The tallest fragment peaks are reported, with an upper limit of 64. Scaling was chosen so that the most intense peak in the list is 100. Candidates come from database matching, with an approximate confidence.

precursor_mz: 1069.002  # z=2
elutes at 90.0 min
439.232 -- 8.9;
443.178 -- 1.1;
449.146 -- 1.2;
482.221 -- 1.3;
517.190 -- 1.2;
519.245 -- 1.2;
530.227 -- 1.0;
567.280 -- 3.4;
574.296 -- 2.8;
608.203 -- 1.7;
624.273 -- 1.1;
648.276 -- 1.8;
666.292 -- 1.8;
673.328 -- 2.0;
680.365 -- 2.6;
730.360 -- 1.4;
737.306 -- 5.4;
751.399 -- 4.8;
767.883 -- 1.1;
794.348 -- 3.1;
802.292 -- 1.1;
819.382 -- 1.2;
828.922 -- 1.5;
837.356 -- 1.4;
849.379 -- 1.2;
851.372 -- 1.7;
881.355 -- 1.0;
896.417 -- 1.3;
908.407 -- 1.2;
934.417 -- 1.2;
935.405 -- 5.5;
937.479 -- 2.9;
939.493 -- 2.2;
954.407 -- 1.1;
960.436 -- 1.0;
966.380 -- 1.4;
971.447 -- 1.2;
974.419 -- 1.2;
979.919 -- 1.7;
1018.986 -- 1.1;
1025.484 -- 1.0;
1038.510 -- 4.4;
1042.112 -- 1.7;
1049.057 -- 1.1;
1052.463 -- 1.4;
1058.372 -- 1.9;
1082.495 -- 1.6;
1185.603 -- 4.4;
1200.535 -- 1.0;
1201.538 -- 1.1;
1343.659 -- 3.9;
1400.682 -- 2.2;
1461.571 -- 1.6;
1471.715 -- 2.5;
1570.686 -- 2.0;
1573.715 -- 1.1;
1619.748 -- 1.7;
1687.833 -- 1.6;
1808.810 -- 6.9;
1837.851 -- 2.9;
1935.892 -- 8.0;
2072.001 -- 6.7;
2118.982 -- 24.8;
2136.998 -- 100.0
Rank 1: SLQW[Trp->Kynurenin]M[Oxidation]AGGTFTGEALQYTR
Posterior probability: 0.90
Chemical formula: C93H141N25O31S
Bond coverage: 13 of 18
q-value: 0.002
Protein match: Collagen alpha-1(VI) chain (COL6A1, P12109)
Position in protein: 693-711
Precursor neutral mass: 2135.989 Da
Marked peaks:
439.232	y3+
567.280	y4+
648.276	b5-H2O+
666.292	b5+
673.328	b6-CH4SO+
680.365	y5+
751.399	y6+
794.348	b7+
851.372	b8+
896.417	y16-NH3++
934.417	b9-H2O+
935.405	b9-NH3+
937.479	y8+
960.436	y17-NH3++
1025.484	y18++
1038.510	y9+
1185.603	y10+
1200.535	b11+
1201.538	b11+ isotope
1343.659	y12+
1400.682	y13+
1471.715	y14+
1808.810	y16+
2136.998	precursor+

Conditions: Sample source (organism): Homo sapiens. The sample: material: esophageal biopsy. Peptides were produced with trypsin as the protease. Instrument of acquisition: timsTOF Pro 2.